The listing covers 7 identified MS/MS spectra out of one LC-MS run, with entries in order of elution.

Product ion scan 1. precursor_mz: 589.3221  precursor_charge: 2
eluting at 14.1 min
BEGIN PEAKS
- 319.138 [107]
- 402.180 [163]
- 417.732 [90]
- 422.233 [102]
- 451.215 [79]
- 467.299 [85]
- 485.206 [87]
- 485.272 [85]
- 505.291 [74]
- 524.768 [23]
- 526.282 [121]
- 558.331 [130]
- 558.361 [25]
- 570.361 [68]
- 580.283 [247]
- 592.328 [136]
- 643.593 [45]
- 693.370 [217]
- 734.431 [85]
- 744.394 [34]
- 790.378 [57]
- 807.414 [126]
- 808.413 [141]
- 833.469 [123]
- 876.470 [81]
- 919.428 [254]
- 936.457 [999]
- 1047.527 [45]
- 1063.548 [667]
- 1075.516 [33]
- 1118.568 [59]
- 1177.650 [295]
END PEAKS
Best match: IKENLYNQR (almost certain)
Modified residues: none; Mass error: +3.8 ppm
What each peak is:
BEGIN PEAKS
- 319.138 [107] none
- 402.180 [163] none
- 417.732 [90] none
- 422.233 [102] none
- 451.215 [79] none
- 467.299 [85] none
- 485.206 [87] none
- 485.272 [85] b4+
- 505.291 [74] none
- 524.768 [23] none
- 526.282 [121] none
- 558.331 [130] none
- 558.361 [25] none
- 570.361 [68] none
- 580.283 [247] y4+
- 592.328 [136] none
- 643.593 [45] none
- 693.370 [217] y5+
- 734.431 [85] none
- 744.394 [34] b6-NH3+
- 790.378 [57] none
- 807.414 [126] y6+
- 808.413 [141] none
- 833.469 [123] none
- 876.470 [81] none
- 919.428 [254] y7-NH3+
- 936.457 [999] y7+
- 1047.527 [45] y8-NH3+
- 1063.548 [667] none
- 1075.516 [33] none
- 1118.568 [59] none
- 1177.650 [295] none
END PEAKS

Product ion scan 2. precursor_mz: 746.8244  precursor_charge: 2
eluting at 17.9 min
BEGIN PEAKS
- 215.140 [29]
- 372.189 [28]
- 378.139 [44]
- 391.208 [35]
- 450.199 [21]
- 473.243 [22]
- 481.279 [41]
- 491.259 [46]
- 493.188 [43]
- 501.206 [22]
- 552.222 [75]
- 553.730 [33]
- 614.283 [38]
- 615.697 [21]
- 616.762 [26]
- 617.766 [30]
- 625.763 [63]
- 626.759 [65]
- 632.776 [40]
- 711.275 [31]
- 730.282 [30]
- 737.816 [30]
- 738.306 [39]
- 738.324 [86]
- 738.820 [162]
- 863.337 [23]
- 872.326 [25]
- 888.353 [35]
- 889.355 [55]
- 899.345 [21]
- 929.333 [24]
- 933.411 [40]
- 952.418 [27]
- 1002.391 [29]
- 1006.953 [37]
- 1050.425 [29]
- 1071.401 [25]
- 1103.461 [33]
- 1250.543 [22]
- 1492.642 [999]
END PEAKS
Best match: EIFTNNC[Carbamidomethyl]AAC[Carbamidomethyl]HR (highly likely)
Modified residues: carbamidomethylation on C7 and carbamidomethylation on C10; Mass error: -0.3 ppm; Species: Flavobacterium johnsoniae
What each peak is:
BEGIN PEAKS
- 215.140 [29] a2+
- 372.189 [28] b3-H2O+
- 378.139 [44] none
- 391.208 [35] none
- 450.199 [21] none
- 473.243 [22] b4-H2O+
- 481.279 [41] none
- 491.259 [46] b4+
- 493.188 [43] y8-NH3++
- 501.206 [22] none
- 552.222 [75] y9++
- 553.730 [33] none
- 614.283 [38] y5+
- 615.697 [21] none
- 616.762 [26] y10-H2O++
- 617.766 [30] none
- 625.763 [63] y10++
- 626.759 [65] none
- 632.776 [40] none
- 711.275 [31] none
- 730.282 [30] none
- 737.816 [30] precursor-H2O++
- 738.306 [39] precursor-NH3++
- 738.324 [86] none
- 738.820 [162] none
- 863.337 [23] none
- 872.326 [25] none
- 888.353 [35] y7+
- 889.355 [55] none
- 899.345 [21] none
- 929.333 [24] none
- 933.411 [40] none
- 952.418 [27] none
- 1002.391 [29] y8+
- 1006.953 [37] none
- 1050.425 [29] none
- 1071.401 [25] none
- 1103.461 [33] y9+
- 1250.543 [22] none
- 1492.642 [999] precursor+
END PEAKS

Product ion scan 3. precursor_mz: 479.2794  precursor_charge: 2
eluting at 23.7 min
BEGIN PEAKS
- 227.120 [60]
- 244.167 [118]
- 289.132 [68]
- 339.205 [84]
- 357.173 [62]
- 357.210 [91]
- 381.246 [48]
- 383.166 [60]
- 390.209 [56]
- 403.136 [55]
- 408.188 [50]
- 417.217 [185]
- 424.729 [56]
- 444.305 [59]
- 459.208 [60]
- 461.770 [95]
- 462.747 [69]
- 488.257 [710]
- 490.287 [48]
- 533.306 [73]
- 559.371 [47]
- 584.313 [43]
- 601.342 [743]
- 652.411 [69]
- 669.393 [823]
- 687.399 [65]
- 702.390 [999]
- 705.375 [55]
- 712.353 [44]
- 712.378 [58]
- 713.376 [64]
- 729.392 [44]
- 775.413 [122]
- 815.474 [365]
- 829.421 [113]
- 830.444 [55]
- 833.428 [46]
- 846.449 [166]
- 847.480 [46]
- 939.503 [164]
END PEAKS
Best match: AALTIAQNR (almost certain)
Modified residues: none; Mass error: +4.1 ppm
What each peak is:
BEGIN PEAKS
- 227.120 [60] none
- 244.167 [118] none
- 289.132 [68] none
- 339.205 [84] b4-H2O+
- 357.173 [62] none
- 357.210 [91] b4+
- 381.246 [48] none
- 383.166 [60] none
- 390.209 [56] none
- 403.136 [55] none
- 408.188 [50] none
- 417.217 [185] y3+
- 424.729 [56] none
- 444.305 [59] none
- 459.208 [60] none
- 461.770 [95] none
- 462.747 [69] none
- 488.257 [710] y4+
- 490.287 [48] none
- 533.306 [73] none
- 559.371 [47] none
- 584.313 [43] y5-NH3+
- 601.342 [743] y5+
- 652.411 [69] none
- 669.393 [823] b7+
- 687.399 [65] none
- 702.390 [999] y6+
- 705.375 [55] none
- 712.353 [44] none
- 712.378 [58] none
- 713.376 [64] none
- 729.392 [44] none
- 775.413 [122] none
- 815.474 [365] y7+
- 829.421 [113] none
- 830.444 [55] none
- 833.428 [46] none
- 846.449 [166] none
- 847.480 [46] none
- 939.503 [164] none
END PEAKS

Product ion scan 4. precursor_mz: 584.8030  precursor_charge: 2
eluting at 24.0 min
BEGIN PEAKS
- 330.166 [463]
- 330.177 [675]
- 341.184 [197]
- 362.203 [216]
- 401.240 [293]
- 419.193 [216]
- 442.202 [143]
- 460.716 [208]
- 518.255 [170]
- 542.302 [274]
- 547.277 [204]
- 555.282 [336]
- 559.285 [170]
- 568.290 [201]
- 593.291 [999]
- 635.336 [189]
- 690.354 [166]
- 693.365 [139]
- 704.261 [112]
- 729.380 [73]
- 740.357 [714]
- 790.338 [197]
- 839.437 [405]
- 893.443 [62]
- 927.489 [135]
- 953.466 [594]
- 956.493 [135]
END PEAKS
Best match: SKNVFGPYEK (almost certain)
Modified residues: none; Mass error: -0.8 ppm
What each peak is:
BEGIN PEAKS
- 330.166 [463] none
- 330.177 [675] b3+
- 341.184 [197] none
- 362.203 [216] none
- 401.240 [293] none
- 419.193 [216] none
- 442.202 [143] none
- 460.716 [208] none
- 518.255 [170] y4-H2O+
- 542.302 [274] none
- 547.277 [204] none
- 555.282 [336] none
- 559.285 [170] b5-NH3+
- 568.290 [201] none
- 593.291 [999] y5+
- 635.336 [189] none
- 690.354 [166] none
- 693.365 [139] none
- 704.261 [112] none
- 729.380 [73] none
- 740.357 [714] y6+
- 790.338 [197] none
- 839.437 [405] y7+
- 893.443 [62] b8+
- 927.489 [135] none
- 953.466 [594] y8+
- 956.493 [135] none
END PEAKS

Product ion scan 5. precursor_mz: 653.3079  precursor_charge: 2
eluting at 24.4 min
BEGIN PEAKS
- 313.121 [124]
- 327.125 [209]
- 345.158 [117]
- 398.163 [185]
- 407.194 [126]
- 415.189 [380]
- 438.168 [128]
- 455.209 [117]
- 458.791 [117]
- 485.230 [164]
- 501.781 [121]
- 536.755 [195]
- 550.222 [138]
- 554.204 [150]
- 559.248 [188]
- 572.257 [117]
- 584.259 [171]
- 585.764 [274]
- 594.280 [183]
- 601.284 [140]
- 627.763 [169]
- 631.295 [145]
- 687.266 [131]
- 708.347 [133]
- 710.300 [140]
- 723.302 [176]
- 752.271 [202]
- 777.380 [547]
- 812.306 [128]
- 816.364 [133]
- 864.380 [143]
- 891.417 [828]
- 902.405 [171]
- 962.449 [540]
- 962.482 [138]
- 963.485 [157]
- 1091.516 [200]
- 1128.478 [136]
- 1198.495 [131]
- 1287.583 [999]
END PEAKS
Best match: TNQANADALMEK (highly likely)
Modified residues: none; Mass error: -1.4 ppm
What each peak is:
BEGIN PEAKS
- 313.121 [124] none
- 327.125 [209] b3-NH3+
- 345.158 [117] y6-NH3++
- 398.163 [185] b4-NH3+
- 407.194 [126] y3+
- 415.189 [380] b4+
- 438.168 [128] none
- 455.209 [117] none
- 458.791 [117] none
- 485.230 [164] none
- 501.781 [121] none
- 536.755 [195] y10-H2O++
- 550.222 [138] none
- 554.204 [150] none
- 559.248 [188] none
- 572.257 [117] none
- 584.259 [171] none
- 585.764 [274] none
- 594.280 [183] none
- 601.284 [140] none
- 627.763 [169] none
- 631.295 [145] none
- 687.266 [131] none
- 708.347 [133] none
- 710.300 [140] none
- 723.302 [176] none
- 752.271 [202] none
- 777.380 [547] y7+
- 812.306 [128] none
- 816.364 [133] none
- 864.380 [143] none
- 891.417 [828] y8+
- 902.405 [171] none
- 962.449 [540] y9+
- 962.482 [138] none
- 963.485 [157] none
- 1091.516 [200] none
- 1128.478 [136] none
- 1198.495 [131] none
- 1287.583 [999] none
END PEAKS

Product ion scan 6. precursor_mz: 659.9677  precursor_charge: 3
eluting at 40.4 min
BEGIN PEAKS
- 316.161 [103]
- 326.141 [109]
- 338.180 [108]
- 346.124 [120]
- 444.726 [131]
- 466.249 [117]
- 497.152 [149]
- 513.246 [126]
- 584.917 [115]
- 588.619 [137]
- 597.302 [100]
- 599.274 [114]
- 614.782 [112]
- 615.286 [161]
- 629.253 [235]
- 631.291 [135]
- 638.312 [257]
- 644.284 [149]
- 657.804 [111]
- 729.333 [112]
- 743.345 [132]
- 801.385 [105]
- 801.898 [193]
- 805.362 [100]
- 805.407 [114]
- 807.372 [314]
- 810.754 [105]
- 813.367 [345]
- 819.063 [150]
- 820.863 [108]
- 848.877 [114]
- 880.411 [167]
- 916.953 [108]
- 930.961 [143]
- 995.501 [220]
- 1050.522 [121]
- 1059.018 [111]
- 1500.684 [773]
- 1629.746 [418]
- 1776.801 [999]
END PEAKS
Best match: SNFESVSEEAYTDTSRR (highly likely)
Modified residues: none; Mass error: +5.1 ppm; Species: Flavobacterium johnsoniae
What each peak is:
BEGIN PEAKS
- 316.161 [103] none
- 326.141 [109] none
- 338.180 [108] none
- 346.124 [120] int(SEE)
- 444.726 [131] none
- 466.249 [117] none
- 497.152 [149] none
- 513.246 [126] none
- 584.917 [115] none
- 588.619 [137] none
- 597.302 [100] none
- 599.274 [114] none
- 614.782 [112] none
- 615.286 [161] none
- 629.253 [235] none
- 631.291 [135] none
- 638.312 [257] none
- 644.284 [149] none
- 657.804 [111] y11++
- 729.333 [112] none
- 743.345 [132] none
- 801.385 [105] none
- 801.898 [193] none
- 805.362 [100] none
- 805.407 [114] none
- 807.372 [314] none
- 810.754 [105] none
- 813.367 [345] none
- 819.063 [150] none
- 820.863 [108] none
- 848.877 [114] none
- 880.411 [167] y7-H2O+
- 916.953 [108] none
- 930.961 [143] none
- 995.501 [220] none
- 1050.522 [121] none
- 1059.018 [111] none
- 1500.684 [773] y13+
- 1629.746 [418] y14+
- 1776.801 [999] y15+
END PEAKS

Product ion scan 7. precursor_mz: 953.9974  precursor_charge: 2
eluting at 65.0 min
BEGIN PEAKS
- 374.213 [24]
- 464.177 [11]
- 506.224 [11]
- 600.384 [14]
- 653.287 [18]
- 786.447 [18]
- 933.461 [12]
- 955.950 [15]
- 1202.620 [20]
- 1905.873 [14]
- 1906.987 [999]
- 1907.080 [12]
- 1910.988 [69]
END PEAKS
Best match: GYNELKDLSTADLIAQR (highly likely)
Modified residues: none; Mass error: +0.3 ppm; Species: Flavobacterium johnsoniae
What each peak is:
BEGIN PEAKS
- 374.213 [24] y3+
- 464.177 [11] b4+
- 506.224 [11] none
- 600.384 [14] y5+
- 653.287 [18] none
- 786.447 [18] y7+
- 933.461 [12] b8+
- 955.950 [15] none
- 1202.620 [20] y11+
- 1905.873 [14] none
- 1906.987 [999] precursor+
- 1907.080 [12] none
- 1910.988 [69] none
END PEAKS

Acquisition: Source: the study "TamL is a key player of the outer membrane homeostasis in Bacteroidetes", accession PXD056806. In terms of species, the sample is from Flavobacterium johnsoniae. Recorded for this sample: medium: CYE medium. The digesting enzyme was trypsin. Recorded on timsTOF Pro.